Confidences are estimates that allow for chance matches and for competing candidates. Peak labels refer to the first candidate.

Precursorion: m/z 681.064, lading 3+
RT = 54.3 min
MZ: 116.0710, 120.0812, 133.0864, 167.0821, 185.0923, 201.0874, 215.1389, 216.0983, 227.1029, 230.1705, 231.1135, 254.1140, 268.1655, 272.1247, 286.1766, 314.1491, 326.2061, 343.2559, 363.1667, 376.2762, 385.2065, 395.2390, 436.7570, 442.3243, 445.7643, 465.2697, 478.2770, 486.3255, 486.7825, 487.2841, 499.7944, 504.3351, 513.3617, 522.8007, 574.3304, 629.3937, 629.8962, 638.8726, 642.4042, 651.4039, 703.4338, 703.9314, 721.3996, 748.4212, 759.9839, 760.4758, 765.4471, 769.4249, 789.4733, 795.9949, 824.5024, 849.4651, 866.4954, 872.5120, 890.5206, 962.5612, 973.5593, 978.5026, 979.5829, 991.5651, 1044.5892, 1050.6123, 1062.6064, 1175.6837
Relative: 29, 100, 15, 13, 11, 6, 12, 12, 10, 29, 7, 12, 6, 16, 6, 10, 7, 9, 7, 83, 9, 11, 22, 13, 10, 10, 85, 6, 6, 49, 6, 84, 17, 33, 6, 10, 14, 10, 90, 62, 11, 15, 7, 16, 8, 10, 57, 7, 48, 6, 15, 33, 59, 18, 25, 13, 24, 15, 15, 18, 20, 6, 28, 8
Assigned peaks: 120.08 is imm. F, 201.09 is internal-AE, 215.14 is internal-LT, 216.10 is internal-TN, 230.17 is cleaved tag, 268.17 is internal-TAL-H2O, 286.18 is internal-TAL, 326.21 is y3++, 343.26 is b1, 363.17 is internal-TNF, 376.28 is y1, 442.32 is b2, 486.33 is y2-H2O, 504.34 is y2, 513.36 is b3, 642.40 is b4, 651.40 is y3, 748.42 is y4-NH3, 765.45 is y4, 789.47 is b5, 849.47 is y5-NH3, 866.50 is y5, 872.51 is b6-H2O, 890.52 is b6, 962.56 is y6-NH3, 973.56 is b7-H2O, 979.58 is y6, 991.57 is b7, 1044.59 is b8-H2O, 1050.61 is y7, 1062.61 is b8, 1175.68 is b9
First choice: [TMT6plex]-LVAEFTTALTNFQK[TMT6plex]
Est. probability: 0.99
Mods: a TMT 6/10/11-plex tag on the N-terminus and a TMT 6/10/11-plex tag on K14; Molecular formula: C89[13C]8H155N19[15N]2O26; Monoisotopic mass: 2040.1661 Da; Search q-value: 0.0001; Protein match: Syntaxin-7 (Stx7, O70257); Residues: 93-106; Observed mass: 2040.170 Da; Order not fixed by the main ion series: none

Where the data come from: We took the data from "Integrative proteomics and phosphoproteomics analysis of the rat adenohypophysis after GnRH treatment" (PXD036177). This sample is of Rattus norvegicus origin. Proteins were subjected to digestion with trypsin. For these measurements the instrument was Q Exactive HF and fragmentation was done by HCD.